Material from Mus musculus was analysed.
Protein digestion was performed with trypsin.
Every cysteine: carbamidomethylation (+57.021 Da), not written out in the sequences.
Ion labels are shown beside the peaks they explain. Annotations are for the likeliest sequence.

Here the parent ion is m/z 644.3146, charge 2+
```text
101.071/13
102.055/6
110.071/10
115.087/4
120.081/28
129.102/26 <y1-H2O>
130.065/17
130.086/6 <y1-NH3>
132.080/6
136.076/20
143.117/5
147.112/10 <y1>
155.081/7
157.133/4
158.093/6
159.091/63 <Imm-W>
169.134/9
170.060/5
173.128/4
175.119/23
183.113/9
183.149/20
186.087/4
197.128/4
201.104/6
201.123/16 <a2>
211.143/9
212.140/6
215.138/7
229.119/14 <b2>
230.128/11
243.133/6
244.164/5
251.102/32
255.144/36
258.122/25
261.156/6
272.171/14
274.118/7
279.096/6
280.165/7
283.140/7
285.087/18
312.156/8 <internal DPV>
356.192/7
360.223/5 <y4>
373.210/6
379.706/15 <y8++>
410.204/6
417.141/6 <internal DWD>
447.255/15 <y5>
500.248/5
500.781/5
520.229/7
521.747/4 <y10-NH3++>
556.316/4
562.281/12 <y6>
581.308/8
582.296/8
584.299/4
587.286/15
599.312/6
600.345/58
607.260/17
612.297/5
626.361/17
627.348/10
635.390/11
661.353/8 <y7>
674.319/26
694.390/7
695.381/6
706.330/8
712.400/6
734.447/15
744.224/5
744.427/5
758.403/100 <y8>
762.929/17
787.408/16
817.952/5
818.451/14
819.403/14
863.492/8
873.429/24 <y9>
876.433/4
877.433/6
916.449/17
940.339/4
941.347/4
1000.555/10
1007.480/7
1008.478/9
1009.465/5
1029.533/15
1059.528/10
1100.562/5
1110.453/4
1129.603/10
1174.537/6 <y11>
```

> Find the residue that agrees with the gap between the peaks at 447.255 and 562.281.
The distance between the peaks is 115.026, which fits the residue mass of aspartate (D), 115.027.

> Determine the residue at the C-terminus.
K (lysine).

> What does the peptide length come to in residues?
The peptide has 12 residues.

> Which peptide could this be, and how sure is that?
LDWDPVDSGGVK
Match confidence: almost certain
Competing matches: none in contention
Likely co-fragmented peptide: WAIELSGPGGGSR (2+), giving y1 175.119, b2 258.122, b4 500.248, y7 587.286, y8 674.319, y9 787.408, y10 916.449, y11 1029.533, y12 1100.562